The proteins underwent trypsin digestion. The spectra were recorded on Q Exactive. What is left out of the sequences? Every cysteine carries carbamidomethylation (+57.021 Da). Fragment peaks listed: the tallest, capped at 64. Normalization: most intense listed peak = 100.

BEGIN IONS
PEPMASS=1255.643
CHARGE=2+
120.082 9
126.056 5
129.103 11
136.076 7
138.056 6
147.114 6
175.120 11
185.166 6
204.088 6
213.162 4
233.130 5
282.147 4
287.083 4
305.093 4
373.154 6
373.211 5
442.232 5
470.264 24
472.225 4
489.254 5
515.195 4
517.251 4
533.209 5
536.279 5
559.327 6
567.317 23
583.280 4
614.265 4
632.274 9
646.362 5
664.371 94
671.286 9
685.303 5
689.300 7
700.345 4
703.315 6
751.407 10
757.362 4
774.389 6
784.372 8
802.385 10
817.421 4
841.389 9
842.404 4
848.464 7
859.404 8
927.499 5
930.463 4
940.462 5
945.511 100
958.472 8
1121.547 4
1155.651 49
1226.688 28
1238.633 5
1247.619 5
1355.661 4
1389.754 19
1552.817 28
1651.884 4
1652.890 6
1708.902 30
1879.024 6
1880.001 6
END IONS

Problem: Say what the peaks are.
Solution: 945.511 = y9 | 664.371 = y6 | 1155.651 = y11 | 1708.902 = y16 | 1226.688 = y12 | 1552.817 = y14 | 470.264 = y4 | 567.317 = y5 | 1389.754 = y13 | 129.103 = a2 | 751.407 = y7 | 802.385 = b8 | 632.274 = b6 | 841.389 = b9-H2O | 671.286 = b7-H2O | 958.472 = b10 | 784.372 = b8-H2O | 859.404 = b9 | 136.076 = imm. Y | 689.300 = b7 | 848.464 = y8 | 774.389 = a8 | 147.114 = y1 | 1879.024 = y18 | 1652.890 = y15 M+1 | 489.254 = a5 | 646.362 = y6-H2O | 927.499 = y9-H2O | 940.462 = b10-H2O | 373.211 = y3 | 1651.884 = y15 | 517.251 = b5 | 1121.547 = b11 | 305.093 = internal GSC | 614.265 = b6-H2O | 282.147 = internal PPS | 287.083 = internal GSC-H2O

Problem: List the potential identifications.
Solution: VGSCIDGIGVYYAPLPPSPPPPEK
Reliability: 0.99

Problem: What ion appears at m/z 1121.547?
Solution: m/z 1121.547 is due to b11, that is, the first 11 residues (VGSCIDGIGVY), charge 1+.